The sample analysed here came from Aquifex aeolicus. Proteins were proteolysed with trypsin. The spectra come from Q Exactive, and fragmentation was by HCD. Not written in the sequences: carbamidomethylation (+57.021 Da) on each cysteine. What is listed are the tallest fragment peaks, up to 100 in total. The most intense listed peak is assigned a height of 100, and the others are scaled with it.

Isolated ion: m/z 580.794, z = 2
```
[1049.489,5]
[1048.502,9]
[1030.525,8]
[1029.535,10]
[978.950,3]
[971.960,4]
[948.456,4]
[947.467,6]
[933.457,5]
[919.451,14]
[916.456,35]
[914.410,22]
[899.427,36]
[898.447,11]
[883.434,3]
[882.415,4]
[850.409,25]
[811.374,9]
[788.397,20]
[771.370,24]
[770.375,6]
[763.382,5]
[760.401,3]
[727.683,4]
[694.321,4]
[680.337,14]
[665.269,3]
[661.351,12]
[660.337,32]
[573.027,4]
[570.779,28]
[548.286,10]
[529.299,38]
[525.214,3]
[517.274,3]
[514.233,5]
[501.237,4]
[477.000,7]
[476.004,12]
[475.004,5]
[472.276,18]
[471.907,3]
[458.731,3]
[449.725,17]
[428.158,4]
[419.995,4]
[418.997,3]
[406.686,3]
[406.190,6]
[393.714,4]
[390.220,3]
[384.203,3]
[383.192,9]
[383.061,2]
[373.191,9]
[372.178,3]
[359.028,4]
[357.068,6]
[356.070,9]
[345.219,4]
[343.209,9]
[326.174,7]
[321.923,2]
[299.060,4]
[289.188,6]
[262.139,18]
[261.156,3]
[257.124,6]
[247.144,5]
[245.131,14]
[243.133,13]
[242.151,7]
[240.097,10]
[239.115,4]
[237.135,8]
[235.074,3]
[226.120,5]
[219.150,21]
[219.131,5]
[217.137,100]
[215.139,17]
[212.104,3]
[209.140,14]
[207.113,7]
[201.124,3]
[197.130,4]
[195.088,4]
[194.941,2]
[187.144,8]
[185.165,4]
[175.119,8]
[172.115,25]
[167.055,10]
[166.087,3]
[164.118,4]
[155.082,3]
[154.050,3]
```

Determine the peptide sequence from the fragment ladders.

A precursor at m/z 580.794 with charge 2+ means a neutral mass of 1159.573 Da.

y series from the C-terminal end, starting value H2O + H+ (19.018):
y2 262.139: +243.121 = a gap, perhaps D + K, or R + S
y4 472.276: +210.137 = a gap, perhaps L/I + P
y5 529.299: +57.023 = G
y6 660.337: +131.038 = M
y7 788.397: +128.060 = Q
y8 916.456: +128.059 = Q
y9 1029.535: +113.079 = L/I
The last y ion falls 131.05 short of MH+, which corresponds to M

b ions, from the N-terminus, starting at a proton (1.007):
b2 245.131: +244.124 = a gap, perhaps F + P, or L/I + M
b3 373.191: +128.060 = Q

Combined: MLQQMG[210.137 Da][243.121 Da]. These steps give only the mass of each gap. I and L are not distinguished.

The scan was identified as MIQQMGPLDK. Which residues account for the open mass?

210.137: PL, 210.137 by calculation
243.121: DK, 243.122 by calculation
The whole peptide comes to 1159.573 Da, against 1159.573 measured.

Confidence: 0.99
Labelled peaks:
a(2): 217.137
y(5): 529.299
y(8)-17: 899.427
y(8): 916.456
y(6): 660.337
y(7)-17: 771.370
y(7): 788.397
y(4): 472.276
y(2): 262.139
y(8)-18(2+): 449.725
b(2): 245.131
y(8)-18: 898.447
y(9): 1029.535
b(3): 373.191
GPLD internal: 383.192
IQ internal: 242.151
QQ internal: 257.124
b(8)-17: 882.415
GP internal: 155.082
y(8)(2+): 458.731